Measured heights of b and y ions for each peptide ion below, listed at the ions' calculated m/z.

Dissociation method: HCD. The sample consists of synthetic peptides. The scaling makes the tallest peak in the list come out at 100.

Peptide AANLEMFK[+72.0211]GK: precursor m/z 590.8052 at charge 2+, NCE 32
143.081 / 19 <b2>
147.113 / 21 <y1>
204.134 / 18 <y2>
257.124 / 36 <b3>
370.208 / 7 <b4>
404.250 / 15 <y3>
489.242 / 100 <b8^2>
499.251 / 2 <b5>
551.319 / 14 <y4>
630.292 / 2 <b6>
682.359 / 26 <y5>
777.360 / 2 <b7>
811.402 / 31 <y6>
924.486 / 11 <y7>
977.476 / 1 <b8>
1034.498 / 1 <b9>
1038.529 / 9 <y8>

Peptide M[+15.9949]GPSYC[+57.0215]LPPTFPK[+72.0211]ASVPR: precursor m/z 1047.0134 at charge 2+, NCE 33
175.119 / 63 <y1>
205.064 / 5 <b2>
272.172 / 9 <y2>
302.117 / 5 <b3>
389.149 / 4 <b4>
458.272 / 3 <y4>
552.212 / 4 <b5>
634.854 / 7 <y11^2>
729.425 / 4 <y6>
826.478 / 16 <y7>
959.958 / 25 <b17^2>
973.547 / 3 <y8>
1074.594 / 3 <y9>
1171.647 / 13 <y10>
1268.700 / 100 <y11>
1381.784 / 6 <y12>

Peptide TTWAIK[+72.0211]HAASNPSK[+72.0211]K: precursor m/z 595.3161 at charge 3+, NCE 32
147.113 / 26 <y1>
203.103 / 100 <b2>
266.160 / 12 <y4^2>
323.182 / 4 <y5^2>
347.229 / 18 <y2>
389.182 / 5 <b3>
402.217 / 1 <y7^2>
434.261 / 6 <y3>
437.735 / 1 <y8^2>
455.743 / 3 <b7^2>
491.261 / 1 <b8^2>
506.265 / 32 <y9^2>
526.780 / 2 <b9^2>
531.314 / 59 <y4>
570.296 / 1 <b10^2>
606.323 / 34 <y10^2>
645.357 / 13 <y5>
662.865 / 23 <y11^2>
698.383 / 72 <y12^2>
732.389 / 42 <y6>
773.419 / 1 <b6>
791.423 / 90 <y13^2>
803.426 / 30 <y7>
819.418 / 1 <b14^2>
841.947 / 6 <y14^2>
874.463 / 36 <y8>
910.478 / 1 <b7>
1011.522 / 39 <y9>
1052.552 / 6 <b9>
1211.638 / 8 <y10>
1324.722 / 3 <y11>
1437.712 / 1 <b13>

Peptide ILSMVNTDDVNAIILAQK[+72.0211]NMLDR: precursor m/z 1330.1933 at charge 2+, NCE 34
175.119 / 78 <y1>
227.175 / 22 <b2>
314.207 / 47 <b3>
403.230 / 18 <y3>
445.248 / 12 <b4>
534.270 / 14 <y4>
648.313 / 21 <y5>
848.429 / 27 <y6>
976.488 / 44 <y7>
1047.525 / 75 <y8>
1160.609 / 95 <y9>
1273.693 / 100 <y10>
1386.777 / 50 <y11>
1457.814 / 31 <y12>
1571.857 / 58 <y13>
1785.953 / 22 <y15>
1900.980 / 25 <y16>

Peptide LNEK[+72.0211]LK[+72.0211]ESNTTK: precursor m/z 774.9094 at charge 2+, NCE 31
147.113 / 18 <y1>
228.134 / 62 <b2>
248.160 / 24 <y2>
349.208 / 20 <y3>
357.177 / 35 <b3>
440.225 / 6 <y7^2>
463.251 / 11 <y4>
496.767 / 6 <y8^2>
500.271 / 1 <b7^2>
543.787 / 1 <b8^2>
550.283 / 63 <y5>
557.293 / 35 <b4>
596.825 / 6 <y9^2>
661.346 / 5 <y10^2>
670.377 / 7 <b5>
679.326 / 90 <y6>
870.493 / 5 <b6>
879.442 / 100 <y7>
992.526 / 90 <y8>
999.536 / 3 <b7>
1192.642 / 34 <y9>
1321.685 / 40 <y10>
1435.728 / 4 <y11>

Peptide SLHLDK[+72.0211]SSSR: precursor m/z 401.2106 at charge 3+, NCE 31
131.579 / 1 <y2^2>
175.095 / 4 <y3^2>
175.119 / 28 <y1>
201.123 / 5 <b2>
218.611 / 4 <y4^2>
262.151 / 30 <y2>
283.650 / 2 <b5^2>
318.669 / 8 <y5^2>
338.182 / 38 <b3>
349.183 / 86 <y3>
383.708 / 9 <b6^2>
427.224 / 3 <b7^2>
432.725 / 2 <y7^2>
436.215 / 100 <y4>
451.266 / 20 <b4>
470.740 / 1 <b8^2>
501.254 / 13 <y8^2>
557.796 / 3 <y9^2>
566.293 / 33 <b5>
636.331 / 4 <y5>
751.358 / 3 <y6>
766.409 / 6 <b6>
853.441 / 1 <b7>
864.442 / 3 <y7>
940.473 / 1 <b8>

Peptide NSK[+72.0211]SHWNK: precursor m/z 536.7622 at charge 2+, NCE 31
147.113 / 100 <y1>
202.082 / 24 <b2>
261.156 / 31 <y2>
336.167 / 4 <y5^2>
402.198 / 18 <b3>
447.235 / 42 <y3>
463.709 / 1 <b7^2>
479.741 / 49 <y7^2>
584.294 / 26 <y4>
626.289 / 27 <b5>
671.326 / 53 <y5>
812.369 / 3 <b6>
871.442 / 31 <y6>
958.474 / 34 <y7>

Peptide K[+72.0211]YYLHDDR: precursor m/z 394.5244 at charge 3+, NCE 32
175.119 / 43 <y1>
271.620 / 100 <y4^2>
290.146 / 66 <y2>
328.162 / 45 <y5^2>
364.187 / 25 <b2>
389.200 / 3 <b5^2>
405.173 / 62 <y3>
409.693 / 59 <y6^2>
446.714 / 1 <b6^2>
491.225 / 76 <y7^2>
504.227 / 2 <b7^2>
527.250 / 27 <b3>
542.232 / 87 <y4>
640.334 / 4 <b4>
655.316 / 64 <y5>
818.379 / 14 <y6>
892.420 / 1 <b6>
981.442 / 1 <y7>

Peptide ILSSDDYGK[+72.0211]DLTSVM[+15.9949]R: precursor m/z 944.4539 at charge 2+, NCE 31
175.119 / 62 <y1>
227.175 / 80 <b2>
314.207 / 34 <b3>
322.154 / 37 <y2>
401.239 / 7 <b4>
421.223 / 29 <y3>
508.255 / 59 <y4>
516.266 / 19 <b5>
519.268 / 4 <y8^2>
609.302 / 30 <y5>
629.311 / 14 <y10^2>
631.293 / 9 <b6>
722.387 / 40 <y6>
831.370 / 5 <y14^2>
837.413 / 59 <y7>
851.378 / 2 <b8>
1037.530 / 28 <y8>
1051.494 / 4 <b9>
1094.551 / 100 <y9>
1166.521 / 5 <b10>
1257.614 / 32 <y10>
1279.605 / 4 <b11>
1372.641 / 25 <y11>
1487.668 / 6 <y12>
1574.700 / 4 <y13>
1661.732 / 31 <y14>
1774.816 / 1 <y15>

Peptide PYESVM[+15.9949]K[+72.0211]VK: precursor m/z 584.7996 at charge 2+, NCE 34
147.113 / 87 <y1>
246.181 / 14 <y2>
261.123 / 66 <b2>
390.166 / 28 <b3>
446.297 / 24 <y3>
462.213 / 7 <b7^2>
477.198 / 14 <b4>
576.266 / 9 <b5>
593.333 / 22 <y4>
692.401 / 6 <y5>
723.302 / 9 <b6>
779.433 / 56 <y6>
908.476 / 100 <y7>
1071.539 / 69 <y8>

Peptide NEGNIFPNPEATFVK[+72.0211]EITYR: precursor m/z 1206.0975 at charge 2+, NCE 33
175.119 / 9 <y1>
244.093 / 27 <b2>
301.114 / 16 <b3>
338.182 / 4 <y2>
415.157 / 38 <b4>
439.230 / 10 <y3>
528.241 / 28 <b5>
552.314 / 11 <y4>
675.310 / 8 <b6>
681.357 / 8 <y5>
763.398 / 6 <y12^2>
868.946 / 3 <y14^2>
881.473 / 15 <y6>
886.405 / 1 <b8>
942.481 / 4 <y15^2>
980.541 / 12 <y7>
1127.609 / 12 <y8>
1228.657 / 16 <y9>
1299.694 / 19 <y10>
1428.737 / 6 <y11>
1525.790 / 53 <y12>
1639.833 / 9 <y13>
1736.885 / 100 <y14>
1883.954 / 21 <y15>
1997.038 / 2 <y16>

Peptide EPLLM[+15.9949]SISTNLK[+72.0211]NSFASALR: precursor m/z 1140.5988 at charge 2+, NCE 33
175.119 / 21 <y1>
227.103 / 10 <b2>
288.203 / 9 <y2>
340.187 / 11 <b3>
359.240 / 9 <y3>
446.272 / 9 <y4>
453.271 / 4 <b4>
517.309 / 12 <y5>
600.306 / 5 <b5>
664.378 / 9 <y6>
751.410 / 10 <y7>
865.453 / 28 <y8>
1065.569 / 33 <y9>
1178.653 / 12 <y10>
1292.696 / 19 <y11>
1393.743 / 25 <y12>
1480.775 / 100 <y13>
1593.859 / 23 <y14>
1680.891 / 38 <y15>
1763.888 / 23 <b15>